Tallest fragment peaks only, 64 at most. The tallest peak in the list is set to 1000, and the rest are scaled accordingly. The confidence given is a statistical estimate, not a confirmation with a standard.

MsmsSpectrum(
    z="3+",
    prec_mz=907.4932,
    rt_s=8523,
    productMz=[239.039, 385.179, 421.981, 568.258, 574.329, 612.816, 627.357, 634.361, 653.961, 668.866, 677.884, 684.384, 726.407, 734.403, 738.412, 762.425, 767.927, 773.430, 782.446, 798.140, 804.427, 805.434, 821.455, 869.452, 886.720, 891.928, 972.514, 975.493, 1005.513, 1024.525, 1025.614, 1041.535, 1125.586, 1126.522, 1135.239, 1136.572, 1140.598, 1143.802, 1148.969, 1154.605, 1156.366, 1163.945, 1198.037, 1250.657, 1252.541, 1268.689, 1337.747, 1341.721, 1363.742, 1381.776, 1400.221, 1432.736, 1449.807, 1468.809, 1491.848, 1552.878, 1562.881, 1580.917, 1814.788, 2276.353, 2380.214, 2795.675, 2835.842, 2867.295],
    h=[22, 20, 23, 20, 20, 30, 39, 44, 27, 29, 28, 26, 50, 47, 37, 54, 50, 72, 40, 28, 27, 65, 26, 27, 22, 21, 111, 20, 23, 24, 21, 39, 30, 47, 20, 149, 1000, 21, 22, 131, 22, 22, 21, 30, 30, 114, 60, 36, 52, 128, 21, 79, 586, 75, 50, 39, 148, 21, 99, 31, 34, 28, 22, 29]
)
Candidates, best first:
1. NKNAAQELATLLLSLPAPASVQQQSK, probability 90%
Cleavages seen: 8 of 25 | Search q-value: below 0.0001 | Protein: E3 ubiquitin-protein ligase UBR4 (UBR4, Q5T4S7) | Protein positions: 2501-2526 | Neutral mass: 2719.458 Da | Order taken from the database: N1-L8, A9-T10, L13-S14, P16-A17, P18-A19, S20-K26
Labelled peaks: {"1140.598": "y11", "1449.807": "b14-H2O", "1562.881": "b15-H2O", "1154.605": "b11", "972.514": "y9", "1363.742": "b13-NH3", "734.403": "b14²⁺", "634.361": "b12²⁺", "782.446": "b15-NH3²⁺", "627.357": "y12²⁺", "1041.535": "b10", "1250.657": "b12-NH3", "804.427": "y7", "869.452": "b8", "1024.525": "b10-NH3", "1580.917": "b15"}

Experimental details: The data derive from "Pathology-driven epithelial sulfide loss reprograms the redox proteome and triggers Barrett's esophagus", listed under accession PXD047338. Sample: Homo sapiens. Recorded for this sample: material: esophageal biopsy. Protease for the digest: trypsin. MS instrument: timsTOF Pro 2.